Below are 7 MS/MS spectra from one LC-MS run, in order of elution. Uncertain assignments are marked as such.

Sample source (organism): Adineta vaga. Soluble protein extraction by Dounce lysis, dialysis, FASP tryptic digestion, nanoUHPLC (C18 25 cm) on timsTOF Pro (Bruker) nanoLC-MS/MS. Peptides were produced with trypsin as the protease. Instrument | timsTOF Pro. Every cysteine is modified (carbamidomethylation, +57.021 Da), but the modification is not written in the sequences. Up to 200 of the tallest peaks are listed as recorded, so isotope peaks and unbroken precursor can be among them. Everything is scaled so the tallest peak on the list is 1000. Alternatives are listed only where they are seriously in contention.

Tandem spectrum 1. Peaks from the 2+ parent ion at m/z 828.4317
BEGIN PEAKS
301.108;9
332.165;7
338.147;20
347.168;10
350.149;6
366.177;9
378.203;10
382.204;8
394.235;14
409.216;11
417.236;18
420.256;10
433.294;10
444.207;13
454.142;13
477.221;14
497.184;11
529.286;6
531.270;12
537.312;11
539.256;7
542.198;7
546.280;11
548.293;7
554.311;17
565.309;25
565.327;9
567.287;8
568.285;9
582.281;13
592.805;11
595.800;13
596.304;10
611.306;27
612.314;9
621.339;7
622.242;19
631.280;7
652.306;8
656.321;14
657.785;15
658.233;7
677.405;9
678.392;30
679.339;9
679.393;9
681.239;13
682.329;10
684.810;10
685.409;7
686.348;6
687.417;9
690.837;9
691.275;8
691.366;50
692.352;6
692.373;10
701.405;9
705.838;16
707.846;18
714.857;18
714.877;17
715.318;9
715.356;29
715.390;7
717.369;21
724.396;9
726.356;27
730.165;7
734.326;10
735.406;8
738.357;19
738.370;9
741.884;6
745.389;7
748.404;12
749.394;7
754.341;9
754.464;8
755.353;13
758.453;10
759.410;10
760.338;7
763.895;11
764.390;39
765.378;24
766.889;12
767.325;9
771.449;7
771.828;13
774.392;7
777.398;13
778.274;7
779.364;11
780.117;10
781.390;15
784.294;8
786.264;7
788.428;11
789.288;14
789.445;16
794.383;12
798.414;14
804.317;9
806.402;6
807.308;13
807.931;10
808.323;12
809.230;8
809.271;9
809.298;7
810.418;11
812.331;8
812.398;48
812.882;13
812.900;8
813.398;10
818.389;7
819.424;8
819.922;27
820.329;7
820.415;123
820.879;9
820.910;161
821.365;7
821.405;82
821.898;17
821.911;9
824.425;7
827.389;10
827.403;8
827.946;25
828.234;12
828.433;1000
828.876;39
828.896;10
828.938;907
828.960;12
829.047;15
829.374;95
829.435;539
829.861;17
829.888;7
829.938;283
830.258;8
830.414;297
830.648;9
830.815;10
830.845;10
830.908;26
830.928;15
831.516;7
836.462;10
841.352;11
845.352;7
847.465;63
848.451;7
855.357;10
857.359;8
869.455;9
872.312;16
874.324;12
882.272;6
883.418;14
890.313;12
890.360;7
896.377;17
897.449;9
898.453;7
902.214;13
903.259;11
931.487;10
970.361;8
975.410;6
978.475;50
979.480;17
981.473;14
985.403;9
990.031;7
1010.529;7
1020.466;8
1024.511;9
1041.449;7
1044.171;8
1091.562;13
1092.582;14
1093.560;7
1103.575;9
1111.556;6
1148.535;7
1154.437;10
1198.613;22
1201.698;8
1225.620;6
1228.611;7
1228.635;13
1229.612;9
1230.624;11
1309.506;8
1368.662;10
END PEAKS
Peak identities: none made
Peptide matches: unknown

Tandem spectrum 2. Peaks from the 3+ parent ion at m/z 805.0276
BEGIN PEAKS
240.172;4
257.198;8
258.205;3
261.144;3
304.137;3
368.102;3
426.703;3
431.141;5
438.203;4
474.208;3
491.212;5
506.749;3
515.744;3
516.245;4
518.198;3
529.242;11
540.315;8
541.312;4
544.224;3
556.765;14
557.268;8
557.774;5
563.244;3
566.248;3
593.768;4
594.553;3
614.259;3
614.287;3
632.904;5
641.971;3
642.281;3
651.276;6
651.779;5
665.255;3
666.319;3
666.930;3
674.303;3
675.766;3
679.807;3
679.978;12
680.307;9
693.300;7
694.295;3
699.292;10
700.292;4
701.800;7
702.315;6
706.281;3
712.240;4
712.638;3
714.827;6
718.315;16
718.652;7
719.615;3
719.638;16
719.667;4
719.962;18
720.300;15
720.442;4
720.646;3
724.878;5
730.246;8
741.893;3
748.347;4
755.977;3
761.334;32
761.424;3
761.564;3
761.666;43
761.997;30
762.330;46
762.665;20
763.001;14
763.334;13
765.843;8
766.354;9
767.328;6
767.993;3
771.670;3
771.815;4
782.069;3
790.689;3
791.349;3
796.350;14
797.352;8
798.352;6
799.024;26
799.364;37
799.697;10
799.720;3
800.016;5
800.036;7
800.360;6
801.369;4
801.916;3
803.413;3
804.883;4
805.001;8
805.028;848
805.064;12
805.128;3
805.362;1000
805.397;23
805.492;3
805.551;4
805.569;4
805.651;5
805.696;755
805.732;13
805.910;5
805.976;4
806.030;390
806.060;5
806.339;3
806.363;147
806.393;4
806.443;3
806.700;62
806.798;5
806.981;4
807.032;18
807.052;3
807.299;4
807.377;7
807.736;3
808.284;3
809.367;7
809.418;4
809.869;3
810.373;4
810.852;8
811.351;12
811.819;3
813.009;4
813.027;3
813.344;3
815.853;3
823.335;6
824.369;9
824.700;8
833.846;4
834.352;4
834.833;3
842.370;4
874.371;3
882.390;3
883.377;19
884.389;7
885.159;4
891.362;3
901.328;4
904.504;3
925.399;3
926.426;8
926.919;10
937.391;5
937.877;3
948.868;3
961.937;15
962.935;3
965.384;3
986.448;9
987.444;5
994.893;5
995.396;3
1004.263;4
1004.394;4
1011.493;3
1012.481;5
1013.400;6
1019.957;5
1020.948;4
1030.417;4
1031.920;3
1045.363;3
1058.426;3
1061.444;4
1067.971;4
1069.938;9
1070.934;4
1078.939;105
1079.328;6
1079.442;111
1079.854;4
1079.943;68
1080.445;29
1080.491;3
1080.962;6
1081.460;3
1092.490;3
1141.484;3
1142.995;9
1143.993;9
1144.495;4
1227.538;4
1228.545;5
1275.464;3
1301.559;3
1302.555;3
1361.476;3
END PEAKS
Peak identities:
- 261.144: y(2) +EL
- 699.292: y(6)
- 796.350: y(7) +P
- 1141.484: y(21)²⁺
- 257.198: b(2) +KK
- 540.315: b(5) +PAD
- 986.448: b(9)
- 529.242: b(10)²⁺ +A
- 593.768: b(11)²⁺ +E
- 1301.559: b(12) +D
- 651.276: b(12)²⁺
- 544.224: y(5)-H2O
- 1092.490: y(10)-NH3
- 761.334: y(14)-H2O²⁺
- 240.172: b(2)-NH3
- 642.281: b(12)-H2O²⁺
- 651.779: b(12)²⁺ 13C
- 700.292: y(6) 13C
- 797.352: y(7) 13C
- 798.352: y(7) 13C2
- 987.444: b(9) 13C
- 1302.555: b(12) 13C
Peptide matches: {"KKPADEDSDAEDNKAPHADDEL isolated at M+3": "moderate", "KKPADEDSDAEDN(+0.98)KAPHADDEL isolated at M+2": "very weak"}
Deamidation and a 13C precursor both add about 1 Da.

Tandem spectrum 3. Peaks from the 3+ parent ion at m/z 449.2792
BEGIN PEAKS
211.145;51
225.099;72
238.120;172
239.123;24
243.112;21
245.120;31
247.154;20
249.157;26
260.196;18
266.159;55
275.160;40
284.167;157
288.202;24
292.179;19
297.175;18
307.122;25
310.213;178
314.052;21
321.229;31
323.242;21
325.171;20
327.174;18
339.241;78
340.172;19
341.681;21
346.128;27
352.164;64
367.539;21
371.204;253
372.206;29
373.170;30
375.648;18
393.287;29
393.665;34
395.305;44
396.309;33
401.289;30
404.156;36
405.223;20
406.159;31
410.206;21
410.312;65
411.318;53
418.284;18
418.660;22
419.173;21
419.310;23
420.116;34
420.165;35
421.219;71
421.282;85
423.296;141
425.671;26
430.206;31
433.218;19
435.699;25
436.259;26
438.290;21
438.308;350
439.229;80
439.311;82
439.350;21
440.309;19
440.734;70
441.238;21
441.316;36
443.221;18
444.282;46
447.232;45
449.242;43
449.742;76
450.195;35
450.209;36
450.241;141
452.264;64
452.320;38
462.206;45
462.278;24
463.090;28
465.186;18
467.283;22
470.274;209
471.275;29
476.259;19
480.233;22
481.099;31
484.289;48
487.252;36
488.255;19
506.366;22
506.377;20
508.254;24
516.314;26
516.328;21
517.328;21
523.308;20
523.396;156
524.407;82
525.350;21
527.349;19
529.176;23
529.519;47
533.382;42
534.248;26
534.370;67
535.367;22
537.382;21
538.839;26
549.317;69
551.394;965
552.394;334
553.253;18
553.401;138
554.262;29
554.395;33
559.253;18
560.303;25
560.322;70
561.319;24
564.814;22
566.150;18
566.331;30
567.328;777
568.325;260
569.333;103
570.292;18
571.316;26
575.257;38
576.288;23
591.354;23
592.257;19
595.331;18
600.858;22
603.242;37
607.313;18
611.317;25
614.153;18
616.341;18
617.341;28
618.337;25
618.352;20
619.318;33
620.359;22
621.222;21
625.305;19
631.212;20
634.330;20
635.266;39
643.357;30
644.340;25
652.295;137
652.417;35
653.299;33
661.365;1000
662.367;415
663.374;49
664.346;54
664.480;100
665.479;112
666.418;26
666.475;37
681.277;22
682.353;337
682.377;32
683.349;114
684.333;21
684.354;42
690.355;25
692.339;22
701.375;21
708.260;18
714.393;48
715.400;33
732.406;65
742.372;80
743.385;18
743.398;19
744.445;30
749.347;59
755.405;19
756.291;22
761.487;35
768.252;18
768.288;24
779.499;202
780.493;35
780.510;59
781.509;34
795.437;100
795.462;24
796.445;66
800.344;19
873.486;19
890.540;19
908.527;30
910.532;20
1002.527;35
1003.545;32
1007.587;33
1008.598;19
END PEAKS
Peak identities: none made
Peptide matches: not identified

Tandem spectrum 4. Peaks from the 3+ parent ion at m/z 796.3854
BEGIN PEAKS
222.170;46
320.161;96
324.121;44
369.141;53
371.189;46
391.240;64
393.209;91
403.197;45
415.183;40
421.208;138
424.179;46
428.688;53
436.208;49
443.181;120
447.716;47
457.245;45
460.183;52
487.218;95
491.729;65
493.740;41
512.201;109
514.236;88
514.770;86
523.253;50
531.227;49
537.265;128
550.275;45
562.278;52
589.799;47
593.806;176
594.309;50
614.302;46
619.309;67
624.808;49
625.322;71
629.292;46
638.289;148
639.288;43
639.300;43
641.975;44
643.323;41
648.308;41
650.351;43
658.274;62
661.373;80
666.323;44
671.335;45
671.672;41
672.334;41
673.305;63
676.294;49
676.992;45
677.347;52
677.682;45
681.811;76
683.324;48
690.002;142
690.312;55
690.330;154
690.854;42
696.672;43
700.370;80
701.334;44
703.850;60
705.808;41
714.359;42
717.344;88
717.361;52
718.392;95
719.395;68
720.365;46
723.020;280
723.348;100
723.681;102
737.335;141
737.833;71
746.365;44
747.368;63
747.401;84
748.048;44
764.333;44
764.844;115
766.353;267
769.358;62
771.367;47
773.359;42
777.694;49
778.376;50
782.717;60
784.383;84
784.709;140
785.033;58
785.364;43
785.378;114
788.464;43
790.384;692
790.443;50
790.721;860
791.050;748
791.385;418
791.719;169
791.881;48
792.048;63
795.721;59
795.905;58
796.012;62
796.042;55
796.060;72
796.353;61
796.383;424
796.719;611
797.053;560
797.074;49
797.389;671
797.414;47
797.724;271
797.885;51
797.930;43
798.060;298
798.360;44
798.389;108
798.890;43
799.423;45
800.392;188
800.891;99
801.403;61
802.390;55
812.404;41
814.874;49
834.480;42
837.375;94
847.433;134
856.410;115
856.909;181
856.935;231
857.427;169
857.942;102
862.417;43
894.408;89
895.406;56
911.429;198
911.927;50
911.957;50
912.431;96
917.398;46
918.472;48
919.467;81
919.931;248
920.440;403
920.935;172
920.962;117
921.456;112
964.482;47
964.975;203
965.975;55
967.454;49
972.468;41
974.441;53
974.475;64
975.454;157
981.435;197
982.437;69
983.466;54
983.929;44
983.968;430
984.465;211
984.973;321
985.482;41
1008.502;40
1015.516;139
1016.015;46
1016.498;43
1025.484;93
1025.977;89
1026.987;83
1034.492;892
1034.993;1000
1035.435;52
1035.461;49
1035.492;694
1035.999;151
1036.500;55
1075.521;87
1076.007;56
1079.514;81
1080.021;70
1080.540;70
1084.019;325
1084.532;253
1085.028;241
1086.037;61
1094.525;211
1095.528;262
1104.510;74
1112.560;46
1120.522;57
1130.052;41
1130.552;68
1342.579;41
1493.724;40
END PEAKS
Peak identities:
- 523.253: y(4)
- 638.289: y(5) +D
- 766.353: y(6) +Q
- 894.408: y(7) +Q
- 447.716: y(7)²⁺
- 981.435: y(8) +S
- 1094.525: y(9) +I
- 629.292: y(10)²⁺ +Y
- 919.931: y(15)²⁺
- 983.968: y(16)²⁺ +Q
- 1034.492: y(17)²⁺ +T
- 1084.019: y(18)²⁺ +V
- 723.020: y(18)³⁺
- 320.161: b(3) +GYV
- 421.208: b(4) +T
- 1130.552: b(10)
- 1493.724: b(13) +YIS
- 862.417: y(14)-H2O²⁺
- 911.429: y(15)-NH3²⁺
- 975.454: y(16)-NH3²⁺
- 1025.484: y(17)-H2O²⁺
- 1075.521: y(18)-NH3²⁺
- 403.197: b(4)-H2O
- 983.466: b(9)-H2O
- 790.384: parent-H2O³⁺
- 796.383: parent³⁺
- 639.288: y(5) 13C
- 723.348: y(18)³⁺ 13C
- 723.681: y(18)³⁺ 13C2
- 790.721: parent-H2O³⁺ 13C
- 791.050: parent-H2O³⁺ 13C2
- 791.385: parent-H2O³⁺ 13C3
- 796.719: parent³⁺ 13C
- 797.053: parent³⁺ 13C2
- 797.389: parent³⁺ 13C3
- 895.406: y(7) 13C
- 911.927: y(15)-NH3²⁺ 13C
- 912.431: y(15)-NH3²⁺ 13C2
- 920.440: y(15)²⁺ 13C
- 920.935: y(15)²⁺ 13C2
- 982.437: y(8) 13C
- 984.465: y(16)²⁺ 13C
- 984.973: y(16)²⁺ 13C2
- 985.482: y(16)²⁺ 13C3
- 1025.977: y(17)-H2O²⁺ 13C
- 1034.993: y(17)²⁺ 13C
- 1035.492: y(17)²⁺ 13C2
- 1035.999: y(17)²⁺ 13C3
- 1095.528: y(9) 13C
Peptide matches: {"GYVTQD(-18.01)ELIEYISQQDAYNR": "very weak", "GYVTQDELIE(-18.01)YISQQDAYNR": "very weak", "GYVTQDE(-18.01)LIEYISQQDAYNR": "very weak"}
Localization is not certain.

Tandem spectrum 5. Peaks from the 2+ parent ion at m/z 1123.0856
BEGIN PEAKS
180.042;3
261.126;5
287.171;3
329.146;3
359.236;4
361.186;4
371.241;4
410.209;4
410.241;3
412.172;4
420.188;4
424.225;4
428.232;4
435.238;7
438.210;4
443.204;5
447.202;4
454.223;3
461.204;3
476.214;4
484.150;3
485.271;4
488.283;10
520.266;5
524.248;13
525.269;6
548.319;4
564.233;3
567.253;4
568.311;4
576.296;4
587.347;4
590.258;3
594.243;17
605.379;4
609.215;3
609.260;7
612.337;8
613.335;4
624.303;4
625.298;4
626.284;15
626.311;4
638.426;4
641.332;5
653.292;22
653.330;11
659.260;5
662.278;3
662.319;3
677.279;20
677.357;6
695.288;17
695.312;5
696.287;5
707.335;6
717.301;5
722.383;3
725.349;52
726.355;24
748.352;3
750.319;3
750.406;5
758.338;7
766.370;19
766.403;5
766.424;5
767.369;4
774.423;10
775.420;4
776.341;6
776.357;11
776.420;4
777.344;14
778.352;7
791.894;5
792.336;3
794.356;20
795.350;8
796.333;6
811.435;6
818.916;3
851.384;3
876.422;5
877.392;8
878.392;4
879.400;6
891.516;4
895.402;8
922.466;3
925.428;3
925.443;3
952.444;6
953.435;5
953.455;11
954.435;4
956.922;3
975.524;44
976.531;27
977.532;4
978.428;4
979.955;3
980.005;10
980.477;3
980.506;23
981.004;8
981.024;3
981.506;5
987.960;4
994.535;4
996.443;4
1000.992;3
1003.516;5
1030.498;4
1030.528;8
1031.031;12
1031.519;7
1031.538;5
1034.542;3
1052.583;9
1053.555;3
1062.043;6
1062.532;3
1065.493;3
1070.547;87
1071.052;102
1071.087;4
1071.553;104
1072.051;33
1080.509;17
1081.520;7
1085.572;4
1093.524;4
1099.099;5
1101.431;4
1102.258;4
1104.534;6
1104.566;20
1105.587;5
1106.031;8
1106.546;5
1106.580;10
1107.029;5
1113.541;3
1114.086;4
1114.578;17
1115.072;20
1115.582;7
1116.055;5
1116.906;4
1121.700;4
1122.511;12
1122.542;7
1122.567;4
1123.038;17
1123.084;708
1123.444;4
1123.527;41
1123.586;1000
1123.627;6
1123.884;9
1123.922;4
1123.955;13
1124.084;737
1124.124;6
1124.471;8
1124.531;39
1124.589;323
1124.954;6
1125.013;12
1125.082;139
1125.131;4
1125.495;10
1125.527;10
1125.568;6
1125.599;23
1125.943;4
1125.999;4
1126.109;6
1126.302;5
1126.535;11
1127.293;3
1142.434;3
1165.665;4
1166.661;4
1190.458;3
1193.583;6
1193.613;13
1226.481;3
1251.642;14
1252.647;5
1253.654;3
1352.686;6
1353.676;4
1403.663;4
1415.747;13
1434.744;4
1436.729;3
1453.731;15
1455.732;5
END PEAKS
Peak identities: none made
Peptide matches: unassigned

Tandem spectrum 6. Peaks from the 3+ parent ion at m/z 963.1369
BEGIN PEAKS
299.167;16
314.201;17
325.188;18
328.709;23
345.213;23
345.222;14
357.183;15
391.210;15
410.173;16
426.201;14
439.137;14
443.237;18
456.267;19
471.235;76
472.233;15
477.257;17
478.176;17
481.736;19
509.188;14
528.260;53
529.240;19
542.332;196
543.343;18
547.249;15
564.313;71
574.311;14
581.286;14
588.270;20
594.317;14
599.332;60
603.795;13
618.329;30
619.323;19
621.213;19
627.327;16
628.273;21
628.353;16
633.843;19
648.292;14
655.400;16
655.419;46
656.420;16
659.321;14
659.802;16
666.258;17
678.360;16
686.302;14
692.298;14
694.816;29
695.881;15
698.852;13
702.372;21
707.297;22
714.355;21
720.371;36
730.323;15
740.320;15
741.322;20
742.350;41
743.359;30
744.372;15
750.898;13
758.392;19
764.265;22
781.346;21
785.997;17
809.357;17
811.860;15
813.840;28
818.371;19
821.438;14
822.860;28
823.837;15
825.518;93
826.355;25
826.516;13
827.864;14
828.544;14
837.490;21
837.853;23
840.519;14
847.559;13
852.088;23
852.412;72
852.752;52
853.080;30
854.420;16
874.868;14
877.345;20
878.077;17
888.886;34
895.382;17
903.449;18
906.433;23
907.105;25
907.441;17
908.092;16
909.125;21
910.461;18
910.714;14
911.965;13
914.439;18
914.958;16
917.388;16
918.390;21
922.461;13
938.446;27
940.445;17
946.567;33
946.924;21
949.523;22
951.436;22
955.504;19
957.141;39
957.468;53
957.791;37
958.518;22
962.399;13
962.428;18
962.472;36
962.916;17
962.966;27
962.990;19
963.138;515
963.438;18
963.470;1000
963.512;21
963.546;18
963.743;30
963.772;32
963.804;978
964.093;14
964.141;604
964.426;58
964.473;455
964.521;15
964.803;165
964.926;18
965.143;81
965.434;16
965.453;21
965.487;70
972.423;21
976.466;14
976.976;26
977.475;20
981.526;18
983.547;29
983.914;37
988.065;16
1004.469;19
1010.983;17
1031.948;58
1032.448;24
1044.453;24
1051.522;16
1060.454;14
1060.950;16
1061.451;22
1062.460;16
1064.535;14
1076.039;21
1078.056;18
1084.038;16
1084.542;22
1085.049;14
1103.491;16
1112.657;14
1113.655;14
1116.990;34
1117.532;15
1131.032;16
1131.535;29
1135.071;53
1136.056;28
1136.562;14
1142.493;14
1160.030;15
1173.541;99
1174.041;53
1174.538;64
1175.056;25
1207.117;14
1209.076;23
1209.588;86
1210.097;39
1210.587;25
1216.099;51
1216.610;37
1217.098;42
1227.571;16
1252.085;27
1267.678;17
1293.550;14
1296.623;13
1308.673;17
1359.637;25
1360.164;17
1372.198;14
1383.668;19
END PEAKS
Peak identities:
- 542.332: y(6)
- 655.419: y(7) +L
- 825.518: y(9) +GL
- 1112.657: y(12) +GMV
- 695.881: y(14)²⁺ +FM
- 1131.032: y(22)²⁺
- 1209.076: y(24)²⁺ +GV
- 906.433: y(26)³⁺ +YH
- 471.235: b(4)
- 528.260: b(5) +G
- 627.327: b(6) +V
- 742.350: b(7) +D
- 822.860: b(15)²⁺
- 1031.948: b(19)²⁺
- 1060.454: b(20)²⁺ +G
- 1116.990: b(21)²⁺ +L
- 1173.541: b(22)²⁺ +L
- 1064.535: y(21)-H2O²⁺
- 529.240: b(10)-NH3²⁺
- 740.320: b(14)-H2O²⁺
- 813.840: b(15)-H2O²⁺
- 599.332: a(6)
- 714.355: a(7)
- 957.141: parent-H2O³⁺
- 963.138: parent³⁺
- 656.420: y(7) 13C
- 743.359: b(7) 13C
- 826.516: y(9) 13C
- 957.468: parent-H2O³⁺ 13C
- 963.470: parent³⁺ 13C
- 1032.448: b(19)²⁺ 13C
- 1060.950: b(20)²⁺ 13C
- 1061.451: b(20)²⁺ 13C2
- 1113.655: y(12) 13C
- 1131.535: y(22)²⁺ 13C
- 1174.041: b(22)²⁺ 13C
- 1174.538: b(22)²⁺ 13C2
Peptide matches: {"GLYHGVDNFANEASFMGMVGLLPGLAGK + a sodium ion in place of a proton (+21.982 Da) (site open)": "weak"}

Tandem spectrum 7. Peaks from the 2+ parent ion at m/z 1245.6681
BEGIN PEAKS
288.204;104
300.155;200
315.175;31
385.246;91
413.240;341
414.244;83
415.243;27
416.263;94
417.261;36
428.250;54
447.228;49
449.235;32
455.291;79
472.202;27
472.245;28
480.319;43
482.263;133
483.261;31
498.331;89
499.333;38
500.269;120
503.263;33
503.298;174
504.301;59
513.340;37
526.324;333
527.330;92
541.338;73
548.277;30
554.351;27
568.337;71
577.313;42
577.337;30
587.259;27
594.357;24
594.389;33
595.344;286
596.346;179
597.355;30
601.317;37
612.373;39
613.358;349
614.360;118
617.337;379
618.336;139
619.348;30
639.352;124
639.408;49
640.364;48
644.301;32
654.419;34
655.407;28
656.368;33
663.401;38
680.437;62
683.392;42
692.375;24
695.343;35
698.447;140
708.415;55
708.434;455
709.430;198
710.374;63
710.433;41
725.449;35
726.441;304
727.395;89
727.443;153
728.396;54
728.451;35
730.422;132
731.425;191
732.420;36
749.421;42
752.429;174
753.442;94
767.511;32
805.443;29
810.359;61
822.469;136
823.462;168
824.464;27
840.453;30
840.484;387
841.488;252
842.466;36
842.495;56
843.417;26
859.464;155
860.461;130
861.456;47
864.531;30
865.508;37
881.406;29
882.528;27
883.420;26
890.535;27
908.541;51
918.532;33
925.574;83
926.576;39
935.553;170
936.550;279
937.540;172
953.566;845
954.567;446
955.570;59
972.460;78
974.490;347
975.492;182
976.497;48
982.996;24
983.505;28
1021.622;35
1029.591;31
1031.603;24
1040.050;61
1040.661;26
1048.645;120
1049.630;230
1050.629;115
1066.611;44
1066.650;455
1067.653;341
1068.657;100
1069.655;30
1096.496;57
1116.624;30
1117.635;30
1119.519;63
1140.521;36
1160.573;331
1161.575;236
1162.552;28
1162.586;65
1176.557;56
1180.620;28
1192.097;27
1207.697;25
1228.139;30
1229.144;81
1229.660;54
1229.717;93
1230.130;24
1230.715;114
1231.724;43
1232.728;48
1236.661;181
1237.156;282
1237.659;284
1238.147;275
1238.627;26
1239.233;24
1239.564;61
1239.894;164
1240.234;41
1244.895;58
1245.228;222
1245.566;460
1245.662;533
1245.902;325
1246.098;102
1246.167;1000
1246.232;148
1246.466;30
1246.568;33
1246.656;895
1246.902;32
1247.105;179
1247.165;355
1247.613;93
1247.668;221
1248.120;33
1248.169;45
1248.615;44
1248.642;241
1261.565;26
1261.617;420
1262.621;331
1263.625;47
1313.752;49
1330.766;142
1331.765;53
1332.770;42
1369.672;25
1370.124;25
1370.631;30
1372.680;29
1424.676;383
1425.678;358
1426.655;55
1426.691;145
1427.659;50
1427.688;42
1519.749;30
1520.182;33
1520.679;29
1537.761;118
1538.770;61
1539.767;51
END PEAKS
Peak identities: none made
Peptide matches: unidentified